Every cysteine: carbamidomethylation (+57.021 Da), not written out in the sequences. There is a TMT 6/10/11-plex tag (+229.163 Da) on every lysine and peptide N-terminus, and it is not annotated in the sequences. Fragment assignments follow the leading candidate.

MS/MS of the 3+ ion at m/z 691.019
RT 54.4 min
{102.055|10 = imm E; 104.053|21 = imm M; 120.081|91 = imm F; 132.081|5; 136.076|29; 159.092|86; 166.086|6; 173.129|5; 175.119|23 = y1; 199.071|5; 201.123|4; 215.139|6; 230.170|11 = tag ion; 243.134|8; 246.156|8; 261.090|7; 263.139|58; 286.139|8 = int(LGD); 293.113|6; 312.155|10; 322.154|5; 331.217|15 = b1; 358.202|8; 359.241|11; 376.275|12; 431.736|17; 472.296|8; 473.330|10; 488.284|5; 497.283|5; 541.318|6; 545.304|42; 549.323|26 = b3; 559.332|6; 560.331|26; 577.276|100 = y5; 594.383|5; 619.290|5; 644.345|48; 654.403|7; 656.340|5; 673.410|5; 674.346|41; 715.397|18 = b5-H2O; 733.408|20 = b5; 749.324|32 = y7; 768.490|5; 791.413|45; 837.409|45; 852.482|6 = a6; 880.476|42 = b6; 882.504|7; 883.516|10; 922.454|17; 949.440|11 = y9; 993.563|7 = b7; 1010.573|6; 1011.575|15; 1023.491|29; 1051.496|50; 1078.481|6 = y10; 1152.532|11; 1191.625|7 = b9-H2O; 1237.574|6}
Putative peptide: TFAPSFLESLGDPSSMR
Confidence: confident, 99%
Modifications: only the fixed ones
Monoisotopic mass: 2070.0295 Da
Share of listed intensity explained: 37%
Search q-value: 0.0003
Observed mass: 2070.035 Da
Cleavage: one end was not made by the enzyme

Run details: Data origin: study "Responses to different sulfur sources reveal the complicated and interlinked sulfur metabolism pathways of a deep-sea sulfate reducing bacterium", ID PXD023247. Material from Oceanidesulfovibrio marinus was analysed. Sample conditions: run type: fraction series; strain: CS1; material: cells. The digesting enzyme was trypsin. Instrument used: Q Exactive Plus. Fragmentation used: HCD.